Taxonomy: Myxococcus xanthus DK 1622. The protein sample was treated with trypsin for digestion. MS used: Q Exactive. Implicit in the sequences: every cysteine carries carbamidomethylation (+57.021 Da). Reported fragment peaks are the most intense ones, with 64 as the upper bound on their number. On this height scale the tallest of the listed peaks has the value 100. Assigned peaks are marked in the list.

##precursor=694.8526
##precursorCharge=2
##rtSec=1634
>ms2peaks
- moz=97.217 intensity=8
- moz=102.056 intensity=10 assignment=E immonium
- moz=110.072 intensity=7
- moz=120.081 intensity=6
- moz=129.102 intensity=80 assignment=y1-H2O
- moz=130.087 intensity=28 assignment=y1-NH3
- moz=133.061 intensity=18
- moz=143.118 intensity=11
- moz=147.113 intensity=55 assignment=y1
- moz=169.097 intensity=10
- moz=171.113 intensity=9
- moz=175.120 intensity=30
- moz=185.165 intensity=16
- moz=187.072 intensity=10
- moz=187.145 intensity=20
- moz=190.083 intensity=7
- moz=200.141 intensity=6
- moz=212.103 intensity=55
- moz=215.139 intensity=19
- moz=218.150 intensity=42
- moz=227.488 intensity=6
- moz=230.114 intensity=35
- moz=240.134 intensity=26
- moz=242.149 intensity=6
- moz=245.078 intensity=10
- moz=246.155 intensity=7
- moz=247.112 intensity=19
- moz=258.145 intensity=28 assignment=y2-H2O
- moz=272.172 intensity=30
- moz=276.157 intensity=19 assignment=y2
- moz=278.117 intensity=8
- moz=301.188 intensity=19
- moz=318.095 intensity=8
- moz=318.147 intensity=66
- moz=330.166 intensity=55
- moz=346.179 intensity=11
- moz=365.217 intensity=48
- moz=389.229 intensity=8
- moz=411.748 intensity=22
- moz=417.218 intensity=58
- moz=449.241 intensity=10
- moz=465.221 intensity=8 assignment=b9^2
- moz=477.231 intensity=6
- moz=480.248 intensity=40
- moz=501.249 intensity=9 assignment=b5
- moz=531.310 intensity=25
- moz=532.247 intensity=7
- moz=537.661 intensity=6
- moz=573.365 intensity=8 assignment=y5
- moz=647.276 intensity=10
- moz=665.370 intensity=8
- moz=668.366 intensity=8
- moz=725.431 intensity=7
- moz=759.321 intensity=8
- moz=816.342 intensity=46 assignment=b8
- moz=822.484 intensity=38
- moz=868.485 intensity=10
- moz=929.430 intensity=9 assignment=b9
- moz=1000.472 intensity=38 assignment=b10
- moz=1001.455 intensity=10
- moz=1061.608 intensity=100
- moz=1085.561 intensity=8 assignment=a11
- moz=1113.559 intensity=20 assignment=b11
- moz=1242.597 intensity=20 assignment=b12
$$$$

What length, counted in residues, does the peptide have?
A total of 13 residues.

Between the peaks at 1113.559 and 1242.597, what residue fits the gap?
Here the gap is 129.038, a match for glutamate (E) with its residue mass of 129.043.

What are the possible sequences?
RGASEAEDLALEK
P(correct): 0.99

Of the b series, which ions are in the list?
b5, b8, b9, b10, b11 and b12.